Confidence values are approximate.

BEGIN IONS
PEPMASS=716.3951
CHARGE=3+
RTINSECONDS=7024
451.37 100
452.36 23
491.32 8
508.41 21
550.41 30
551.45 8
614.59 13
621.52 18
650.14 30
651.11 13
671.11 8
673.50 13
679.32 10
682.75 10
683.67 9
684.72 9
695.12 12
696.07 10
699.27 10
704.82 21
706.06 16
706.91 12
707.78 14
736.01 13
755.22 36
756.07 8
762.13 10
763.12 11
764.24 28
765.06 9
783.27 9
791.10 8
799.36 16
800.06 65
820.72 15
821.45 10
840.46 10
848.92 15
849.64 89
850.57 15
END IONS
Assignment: [+304.2071]-WMEPAIPVFSFSK[+304.2071] [0.50]
Precursor neutral mass: 2146.163 Da
Fragment assignments: 451.37 y1, 650.14 y9++, 491.32 b1, 848.92 b12++, 452.36 y1 iso1

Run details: Organism of origin: Homo sapiens. Conditions of this sample: strain: HEK293T; material: cultured cells; extract: AHA-labelled newly synthesized proteins, streptavidin enrichment. Digest: trypsin. Instrument: Orbitrap Fusion Lumos; fragmentation: CID. Fragments were measured at unit resolution, so match them within 0.5 m/z.